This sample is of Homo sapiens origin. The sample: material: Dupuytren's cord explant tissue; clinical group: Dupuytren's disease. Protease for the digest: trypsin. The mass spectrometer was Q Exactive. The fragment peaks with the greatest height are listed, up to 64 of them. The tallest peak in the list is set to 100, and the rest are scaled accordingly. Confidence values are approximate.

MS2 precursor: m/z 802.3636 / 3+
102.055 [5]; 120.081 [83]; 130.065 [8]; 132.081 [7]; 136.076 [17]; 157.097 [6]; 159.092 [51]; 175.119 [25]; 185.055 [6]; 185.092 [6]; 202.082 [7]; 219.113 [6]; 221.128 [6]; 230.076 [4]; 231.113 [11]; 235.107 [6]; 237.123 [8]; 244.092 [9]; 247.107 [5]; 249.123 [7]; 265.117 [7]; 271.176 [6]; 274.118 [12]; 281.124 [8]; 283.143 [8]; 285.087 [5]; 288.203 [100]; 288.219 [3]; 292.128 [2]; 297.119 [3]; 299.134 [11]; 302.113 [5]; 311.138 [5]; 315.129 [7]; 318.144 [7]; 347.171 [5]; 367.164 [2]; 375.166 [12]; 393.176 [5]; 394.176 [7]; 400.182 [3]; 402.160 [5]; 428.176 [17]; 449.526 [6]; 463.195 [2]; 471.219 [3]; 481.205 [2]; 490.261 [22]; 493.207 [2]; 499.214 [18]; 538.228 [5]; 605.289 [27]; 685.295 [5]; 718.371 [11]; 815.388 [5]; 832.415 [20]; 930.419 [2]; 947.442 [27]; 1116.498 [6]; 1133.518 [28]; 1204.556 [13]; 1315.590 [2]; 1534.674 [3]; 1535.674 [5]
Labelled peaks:
y1 +R: 175.119
y2 +I: 288.203
y4 +SD: 490.261
y5 +D: 605.289
y6 +L: 718.371
y7 +N: 832.415
y8 +D: 947.442
y9 +W: 1133.518
y10 +A: 1204.556
y13 +SNE: 1534.674
b3 +GSF: 292.128
b4 +T: 393.176
y2-NH3: 271.176
y4-NH3++: 237.123
y7-NH3: 815.388
y8-NH3: 930.419
y9-NH3: 1116.498
y11-H2O: 1315.590
b3-H2O: 274.118
b4-H2O: 375.166
b5-H2O: 538.228
b6-H2O: 685.295
internal PS-CO: 157.097
internal PS: 185.092
internal SN: 202.082
internal FA: 219.113
internal FT-CO: 221.128
internal DN: 230.076
internal FT-H2O: 231.113
internal SF: 235.107
internal NE: 244.092
internal TY-H2O: 247.107
internal FT: 249.123
internal TY: 265.117
internal PSN-H2O: 281.124
internal YF-CO: 283.143
internal NEA-H2O: 297.119
internal PSN: 299.134
internal WD: 302.113
internal YF: 311.138
internal NEA: 315.129
internal SNEA: 402.160
internal PSNE: 428.176
internal PSNEA: 499.214
imm E: 102.055
imm F: 120.081
imm Y: 136.076
imm W: 159.092
y13 isotope: 1535.674
Call: GSFTYFAPSNEAWDNLDSDIR
Estimated confidence: 0.99
Modified residues: none
Molecular formula: C107H149N27O37
Share of listed intensity explained: 91%
Cleavages seen: 12 of 20
From protein: Periostin (POSTN, Q15063)
Taxon: Homo sapiens
Neutral mass: 2404.069 Da
Order not shown by the fragments: G1-F3, Y5-P8, S9-E11, S18-D19